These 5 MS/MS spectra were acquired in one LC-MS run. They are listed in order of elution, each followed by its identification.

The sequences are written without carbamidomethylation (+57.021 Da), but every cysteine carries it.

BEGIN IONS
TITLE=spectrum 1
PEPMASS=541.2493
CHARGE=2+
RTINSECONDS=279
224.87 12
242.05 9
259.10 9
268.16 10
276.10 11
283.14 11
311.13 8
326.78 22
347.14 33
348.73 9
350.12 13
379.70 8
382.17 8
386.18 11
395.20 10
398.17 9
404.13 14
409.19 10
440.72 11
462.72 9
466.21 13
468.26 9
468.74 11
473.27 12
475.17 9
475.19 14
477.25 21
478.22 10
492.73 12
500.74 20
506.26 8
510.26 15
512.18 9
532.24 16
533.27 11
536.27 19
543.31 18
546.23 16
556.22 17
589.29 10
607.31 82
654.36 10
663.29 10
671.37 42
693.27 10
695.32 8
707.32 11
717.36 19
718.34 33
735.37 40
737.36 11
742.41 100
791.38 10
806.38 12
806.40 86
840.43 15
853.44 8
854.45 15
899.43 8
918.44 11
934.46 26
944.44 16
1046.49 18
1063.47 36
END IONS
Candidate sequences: {"M(ox)QAQAM(ox)IEK": 0.99}
Precursor error: -9.5 ppm; Cleavages seen: 6 of 8; Neutral mass: 1080.484 Da
Annotated peaks:
y7-CH4SO	742.41
y7	806.40
y5	607.31
y6-CH4SO	671.37
y6	735.37
y6-NH3	718.34
b3	347.14
y8	934.46
y6-H2O	717.36
y4	536.27
y5-CH4SO	543.31
prec-H2O²⁺	532.24
b5	546.23
b4	475.19
b2	276.10
b6	693.27
y5-H2O	589.29

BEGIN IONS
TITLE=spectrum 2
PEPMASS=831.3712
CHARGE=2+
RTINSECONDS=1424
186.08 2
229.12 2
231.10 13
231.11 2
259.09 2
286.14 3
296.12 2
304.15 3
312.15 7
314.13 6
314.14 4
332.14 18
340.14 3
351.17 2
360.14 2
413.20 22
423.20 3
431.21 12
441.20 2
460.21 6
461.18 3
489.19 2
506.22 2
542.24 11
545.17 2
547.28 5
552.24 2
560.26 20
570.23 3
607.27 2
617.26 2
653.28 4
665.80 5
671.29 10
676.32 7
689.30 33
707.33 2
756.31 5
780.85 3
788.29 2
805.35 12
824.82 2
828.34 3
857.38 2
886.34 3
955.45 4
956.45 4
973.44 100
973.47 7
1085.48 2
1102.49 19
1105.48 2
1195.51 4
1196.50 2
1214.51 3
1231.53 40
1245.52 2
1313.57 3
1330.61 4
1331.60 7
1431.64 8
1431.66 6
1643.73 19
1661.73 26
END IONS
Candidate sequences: {"TETVEEPAEEEEAAK": 0.99}
Precursor error: -2.2 ppm; Cleavages seen: 9 of 14; Neutral mass: 1660.728 Da
Annotated peaks:
y9	973.44
y11	1231.53
b6	689.30
prec	1661.73
b4-H2O	413.20
b5	560.26
y10	1102.49
b3	332.14
b2	231.10
y7	805.35
b4	431.21
b5-H2O	542.24
b6-H2O	671.29
y13	1431.64
y6	676.32
y12 M+1	1331.60
b3-H2O	314.13
y5	547.28
y12²⁺	665.80
y9-H2O M+1	956.45
y12	1330.61
y9-H2O	955.45
y12-NH3	1313.57
a3	304.15
y11-NH3	1214.51
y14²⁺	780.85
b8	857.38
int EE	259.09
y11-H2O²⁺	607.27
y13-H2O²⁺	707.33
int VE	229.12

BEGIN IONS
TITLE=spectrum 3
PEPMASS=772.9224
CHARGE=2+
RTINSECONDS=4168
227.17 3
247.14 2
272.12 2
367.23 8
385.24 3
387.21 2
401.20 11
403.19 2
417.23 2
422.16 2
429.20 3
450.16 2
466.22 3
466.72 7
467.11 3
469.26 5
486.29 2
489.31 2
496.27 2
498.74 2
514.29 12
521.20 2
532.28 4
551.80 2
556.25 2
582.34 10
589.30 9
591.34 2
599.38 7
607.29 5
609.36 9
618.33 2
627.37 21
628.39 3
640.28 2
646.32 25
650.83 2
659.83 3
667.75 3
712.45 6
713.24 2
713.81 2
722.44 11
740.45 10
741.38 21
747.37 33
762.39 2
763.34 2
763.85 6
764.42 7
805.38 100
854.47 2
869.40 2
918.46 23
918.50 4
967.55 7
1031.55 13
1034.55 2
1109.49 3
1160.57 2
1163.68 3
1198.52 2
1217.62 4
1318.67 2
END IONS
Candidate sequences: {"LLTGELLPTDGM(ox)IR": 0.99}
Precursor error: +1.5 ppm; Cleavages seen: 7 of 13; Neutral mass: 1543.830 Da
Annotated peaks:
y7	805.38
y8	918.46
b6	627.37
y7-CH4SO	741.38
y9	1031.55
b5	514.29
int LTGE	401.20
b7-H2O	722.44
b7	740.45
b6-H2O	609.36
b4-H2O	367.23
y9-CH4SO	967.55
prec-NH3²⁺	764.42
a7	712.45
y5	607.29
y11	1217.62
b4	385.24
b2	227.17
y12²⁺	659.83
b5-H2O	496.27
y8-CH4SO	854.47
a5	486.29
y7²⁺	403.19
y10	1160.57
y3-H2O	417.23
y12	1318.67
y12-H2O²⁺	650.83

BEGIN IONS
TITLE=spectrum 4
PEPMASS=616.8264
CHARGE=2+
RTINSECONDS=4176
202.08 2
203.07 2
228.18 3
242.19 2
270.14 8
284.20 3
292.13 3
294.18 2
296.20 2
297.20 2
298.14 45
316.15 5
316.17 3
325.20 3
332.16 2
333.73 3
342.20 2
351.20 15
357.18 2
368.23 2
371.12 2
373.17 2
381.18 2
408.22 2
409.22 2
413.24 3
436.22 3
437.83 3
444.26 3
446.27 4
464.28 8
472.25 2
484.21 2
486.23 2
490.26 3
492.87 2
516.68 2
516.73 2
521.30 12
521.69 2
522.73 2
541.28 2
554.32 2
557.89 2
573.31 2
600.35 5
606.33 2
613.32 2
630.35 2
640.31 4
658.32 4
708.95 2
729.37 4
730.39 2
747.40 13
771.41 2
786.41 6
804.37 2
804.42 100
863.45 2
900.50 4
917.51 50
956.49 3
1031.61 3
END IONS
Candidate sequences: {"DSLLGEPGLGFK": 0.99}
Precursor error: -5.4 ppm; Cleavages seen: 8 of 11; Neutral mass: 1231.638 Da
Annotated peaks:
y8	804.42
y9	917.51
b3-H2O	298.14
y3	351.20
y7	747.40
y5	521.30
y4	464.28
y8-H2O	786.41
b3	316.15
y7-H2O	729.37
int LLGE	413.24
int LLG	284.20
y2	294.18
b2	203.07
int PGLGF	472.25

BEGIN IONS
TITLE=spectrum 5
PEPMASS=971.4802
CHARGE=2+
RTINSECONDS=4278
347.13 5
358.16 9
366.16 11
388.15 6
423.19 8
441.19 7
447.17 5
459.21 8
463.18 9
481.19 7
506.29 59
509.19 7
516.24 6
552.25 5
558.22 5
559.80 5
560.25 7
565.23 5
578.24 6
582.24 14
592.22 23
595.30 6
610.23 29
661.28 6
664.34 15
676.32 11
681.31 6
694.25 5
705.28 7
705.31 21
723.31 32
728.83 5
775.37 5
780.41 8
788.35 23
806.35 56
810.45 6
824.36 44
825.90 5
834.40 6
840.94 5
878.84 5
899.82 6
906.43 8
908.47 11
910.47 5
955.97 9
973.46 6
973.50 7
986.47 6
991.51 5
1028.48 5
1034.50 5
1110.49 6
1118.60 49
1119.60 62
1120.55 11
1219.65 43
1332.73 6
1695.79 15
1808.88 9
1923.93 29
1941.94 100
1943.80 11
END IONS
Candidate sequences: {"TYTDELTPIESSVPVYK": 0.90}
Precursor error: -8.3 ppm; Cleavages seen: 7 of 16; Neutral mass: 1940.946 Da
Annotated peaks:
prec	1941.94
y10 M+1	1119.60
y4	506.29
b7-H2O	806.35
y10	1118.60
b7	824.36
y11	1219.65
b6	723.31
b5	610.23
b5-H2O	592.22
b6-H2O	705.31
a5	582.24
y8	908.47
b3	366.16
int DEL	358.16
b4-H2O	463.18
int TDEL	459.21
b4	481.19
y12	1332.73
b9	1034.50
y10²⁺	559.80

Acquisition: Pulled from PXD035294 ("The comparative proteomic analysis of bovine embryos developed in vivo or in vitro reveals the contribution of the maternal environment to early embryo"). The biological material was derived from Bos taurus. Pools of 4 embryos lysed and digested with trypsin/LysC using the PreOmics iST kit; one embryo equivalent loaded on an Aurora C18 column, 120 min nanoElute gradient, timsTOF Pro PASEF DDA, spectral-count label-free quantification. Enzyme: trypsin. MS used: timsTOF.